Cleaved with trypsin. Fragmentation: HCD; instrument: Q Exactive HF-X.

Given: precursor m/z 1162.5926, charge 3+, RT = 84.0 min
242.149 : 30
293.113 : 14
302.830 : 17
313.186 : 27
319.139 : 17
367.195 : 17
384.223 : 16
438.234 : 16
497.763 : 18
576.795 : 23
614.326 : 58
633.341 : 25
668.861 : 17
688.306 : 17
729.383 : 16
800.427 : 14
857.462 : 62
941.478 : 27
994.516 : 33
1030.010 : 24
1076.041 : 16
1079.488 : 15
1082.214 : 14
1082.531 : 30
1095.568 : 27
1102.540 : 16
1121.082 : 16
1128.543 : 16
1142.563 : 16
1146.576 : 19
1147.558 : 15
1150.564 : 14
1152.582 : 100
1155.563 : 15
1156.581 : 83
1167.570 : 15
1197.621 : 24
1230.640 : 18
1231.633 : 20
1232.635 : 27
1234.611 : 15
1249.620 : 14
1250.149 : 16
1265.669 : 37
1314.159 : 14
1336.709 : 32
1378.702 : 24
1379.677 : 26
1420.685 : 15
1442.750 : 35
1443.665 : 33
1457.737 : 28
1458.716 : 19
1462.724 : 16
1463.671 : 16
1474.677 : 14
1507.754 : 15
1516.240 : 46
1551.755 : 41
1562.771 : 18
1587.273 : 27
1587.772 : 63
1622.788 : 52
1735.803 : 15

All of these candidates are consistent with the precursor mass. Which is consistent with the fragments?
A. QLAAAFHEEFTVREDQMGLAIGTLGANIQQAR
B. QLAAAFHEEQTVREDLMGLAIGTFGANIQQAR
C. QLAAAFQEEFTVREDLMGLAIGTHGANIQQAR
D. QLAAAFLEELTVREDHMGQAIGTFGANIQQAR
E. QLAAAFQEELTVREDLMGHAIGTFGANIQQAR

Which one? C, QLAAAFQEEFTVREDLMGLAIGTHGANIQQAR. Matched fragment ions of the b and y series: 11 for A, 10 for B, 23 for C, 10 for D and 14 for E.

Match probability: 99%
Explained peaks:
242.149: b2
313.186: b3
367.195: b4-NH3
384.223: b4
438.234: b5-NH3
497.763: y9++
576.795: y11++
633.341: y12++
668.861: y13++
800.427: y7
857.462: y8
994.516: y9
1076.041: y20++
1082.214: y30+++
1095.568: y10
1102.540: b20-NH3++
1152.582: y11
1156.581: p-H2O+++
1265.669: y12
1314.159: y24++
1336.709: y13
1378.702: y25++
1442.750: y26++
1507.754: y27-NH3++
1516.240: y27++
1551.755: y28++
1587.273: y29++
1587.772: y29++ 13C
1622.788: y30++
1735.803: b15